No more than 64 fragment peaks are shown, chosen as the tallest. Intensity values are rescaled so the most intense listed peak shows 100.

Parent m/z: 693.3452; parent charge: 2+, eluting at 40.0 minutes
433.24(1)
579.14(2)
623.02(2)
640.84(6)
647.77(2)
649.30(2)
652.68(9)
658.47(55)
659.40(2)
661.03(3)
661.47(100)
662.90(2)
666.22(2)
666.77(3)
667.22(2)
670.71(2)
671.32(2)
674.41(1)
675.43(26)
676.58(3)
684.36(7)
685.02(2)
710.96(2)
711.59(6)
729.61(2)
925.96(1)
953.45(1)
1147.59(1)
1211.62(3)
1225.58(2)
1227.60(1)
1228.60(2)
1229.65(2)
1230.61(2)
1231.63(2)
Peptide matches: {"[+304.2071]-QIM[+15.9949]ATC[+57.0215]ADR": "90%"}
Chemical formula: C49[13C]7H97N15[15N]2O19S2
Calculated monoisotopic mass: 1384.6764 Da
Precursor mass error: -0.4 ppm
Explained intensity: 15%
Bonds covered: 1 of 8
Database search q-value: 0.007
From protein: Aldehyde dehydrogenase in hypothetical Actinobacterial gene cluster (KY5_1407c, A0A291Q4K5)
Position in protein: 212-220
Observed mass: 1384.676 Da
Identified fragments:
675.43: b3-H2O
676.58: b3-H2O M+1
684.36: precursor-H2O(2+)
1211.62: b8

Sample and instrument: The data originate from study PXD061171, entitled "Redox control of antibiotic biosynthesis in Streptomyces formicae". Species sampled: Streptomyces formicae. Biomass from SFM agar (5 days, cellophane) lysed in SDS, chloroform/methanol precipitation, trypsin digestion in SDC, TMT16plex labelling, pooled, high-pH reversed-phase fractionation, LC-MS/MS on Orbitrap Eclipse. The sample: material: whole-cell biomass; medium: SFM agar; time: 5 days growth. Protein cleavage by trypsin. Instrument: Orbitrap Eclipse; fragmentation: CID. Fragment tolerance: 0.5 m/z.